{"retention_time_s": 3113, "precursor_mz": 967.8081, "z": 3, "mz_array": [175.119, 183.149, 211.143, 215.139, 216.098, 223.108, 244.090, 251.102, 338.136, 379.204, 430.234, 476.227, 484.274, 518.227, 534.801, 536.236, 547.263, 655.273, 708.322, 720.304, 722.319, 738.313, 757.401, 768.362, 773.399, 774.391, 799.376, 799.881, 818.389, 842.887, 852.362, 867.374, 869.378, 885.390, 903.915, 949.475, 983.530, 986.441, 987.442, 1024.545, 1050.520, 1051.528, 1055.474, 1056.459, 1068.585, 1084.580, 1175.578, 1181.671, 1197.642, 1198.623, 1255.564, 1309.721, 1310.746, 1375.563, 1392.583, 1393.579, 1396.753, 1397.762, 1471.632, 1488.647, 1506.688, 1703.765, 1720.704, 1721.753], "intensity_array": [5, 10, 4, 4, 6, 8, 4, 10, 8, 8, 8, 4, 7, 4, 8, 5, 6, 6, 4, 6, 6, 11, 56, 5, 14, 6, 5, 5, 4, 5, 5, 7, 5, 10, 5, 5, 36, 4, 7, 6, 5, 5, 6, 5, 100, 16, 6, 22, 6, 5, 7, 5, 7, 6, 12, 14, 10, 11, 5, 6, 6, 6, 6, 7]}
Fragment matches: 175.119 = y1 +R, 476.227 = y3 +WD, 547.263 = y4 +A, 757.401 = y6 +PI, 379.204 = y6^2, 484.274 = y8^2 +PL, 1068.585 = y9 +T, 534.801 = y9^2, 1181.671 = y10 +I, 1309.721 = y11 +Q, 1396.753 = y12 +S, 251.102 = b2 +SY, 338.136 = b3 +S, 536.236 = b5 +PT, 738.313 = b6 +W[Oxidation], 885.390 = b7 +F, 1392.583 = b11, 518.227 = b5-H2O, 720.304 = b6-H2O, 867.374 = b7-H2O, 1375.563 = b11-NH3, 1488.647 = b12-NH3, 223.108 = a2, 183.149 = int. PL-CO, 211.143 = int. PL, 215.139 = int. IT, 216.098 = int. SQ, 430.234 = int. SQIT, 1393.579 = b11 M+1, 1397.762 = y12 M+1
First choice: SYSPTW[Oxidation]FTYNELSQITPLPIAWDR
Conf.: 75%
Measured neutral mass: 2900.402 Da

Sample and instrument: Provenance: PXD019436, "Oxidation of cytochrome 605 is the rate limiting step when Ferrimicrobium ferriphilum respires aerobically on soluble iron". Origin (species): Ferrimicrobium acidiphilum DSM 19497. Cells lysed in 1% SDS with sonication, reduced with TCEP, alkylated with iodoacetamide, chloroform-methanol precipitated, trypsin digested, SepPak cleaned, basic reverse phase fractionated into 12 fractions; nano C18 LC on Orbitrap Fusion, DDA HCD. Experimental condition: strain: DSM 19497; material: cells. Protein digestion was performed with trypsin. Instrument = Orbitrap Fusion; fragmentation = HCD.